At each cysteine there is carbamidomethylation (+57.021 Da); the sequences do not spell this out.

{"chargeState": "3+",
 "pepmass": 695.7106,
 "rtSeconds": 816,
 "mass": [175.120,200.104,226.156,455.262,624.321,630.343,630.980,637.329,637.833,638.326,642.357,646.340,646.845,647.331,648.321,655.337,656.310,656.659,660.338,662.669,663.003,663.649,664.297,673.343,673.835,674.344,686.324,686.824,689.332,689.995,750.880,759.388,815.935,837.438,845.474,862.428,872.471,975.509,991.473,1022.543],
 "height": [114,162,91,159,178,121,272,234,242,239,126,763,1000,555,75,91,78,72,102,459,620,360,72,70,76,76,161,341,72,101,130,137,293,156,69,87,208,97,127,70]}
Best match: AAAQLLQSQAQQSGAQQTKK (60%)
Neutral mass: 2084.110 Da
Interpreted peaks:
| m/z | ion |
|---|---|
| 455.26 | b(5) |
| 750.88 | y(14)-NH3^2 |
| 759.39 | y(14)^2 |
| 815.94 | y(15)^2 |
| 872.47 | y(16)^2 |

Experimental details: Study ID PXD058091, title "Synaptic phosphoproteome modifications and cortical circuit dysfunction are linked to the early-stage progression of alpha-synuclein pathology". The biological material was derived from Mus musculus. Proteins were proteolysed with trypsin. Precursors were fragmented using HCD; instrument: Orbitrap Fusion Lumos.